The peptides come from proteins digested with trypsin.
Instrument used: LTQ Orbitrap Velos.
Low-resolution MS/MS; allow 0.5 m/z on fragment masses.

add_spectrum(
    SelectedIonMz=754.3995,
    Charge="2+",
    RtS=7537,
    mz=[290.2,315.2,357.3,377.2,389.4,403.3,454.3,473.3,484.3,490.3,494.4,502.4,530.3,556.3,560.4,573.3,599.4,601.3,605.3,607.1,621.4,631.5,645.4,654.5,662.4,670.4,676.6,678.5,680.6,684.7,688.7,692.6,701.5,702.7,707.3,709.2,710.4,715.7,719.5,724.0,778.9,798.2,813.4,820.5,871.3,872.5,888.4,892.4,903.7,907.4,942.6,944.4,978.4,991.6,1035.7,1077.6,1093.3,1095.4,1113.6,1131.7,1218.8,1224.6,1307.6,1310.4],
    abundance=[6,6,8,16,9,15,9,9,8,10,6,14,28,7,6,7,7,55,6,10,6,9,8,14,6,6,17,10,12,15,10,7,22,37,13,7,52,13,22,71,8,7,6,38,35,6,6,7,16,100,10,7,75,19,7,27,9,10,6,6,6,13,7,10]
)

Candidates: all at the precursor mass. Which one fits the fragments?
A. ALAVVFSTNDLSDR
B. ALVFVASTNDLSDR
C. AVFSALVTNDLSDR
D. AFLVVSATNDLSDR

Option B. Matching b and y ions: 14 for A, 18 for B, 10 for C and 14 for D.

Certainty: 99%
Assigned peaks: [(290.2, "y2 +DR"), (377.2, "y3 +S"), (490.3, "y4 +L"), (605.3, "y5 +D"), (719.5, "y6 +N"), (820.5, "y7 +T"), (907.4, "y8 +S"), (454.3, "y8^2+"), (978.4, "y9 +A"), (1077.6, "y10 +V"), (1224.6, "y11 +F"), (662.4, "y12^2+ +V"), (530.3, "b5"), (601.3, "b6 +A"), (688.7, "b7 +S"), (903.7, "b9 +TN"), (1131.7, "b11 +DL"), (1218.8, "b12 +S"), (473.3, "y4-NH3"), (670.4, "b7-H2O"), (1113.6, "b11-H2O"), (403.3, "a4"), (502.4, "a5"), (573.3, "a6")]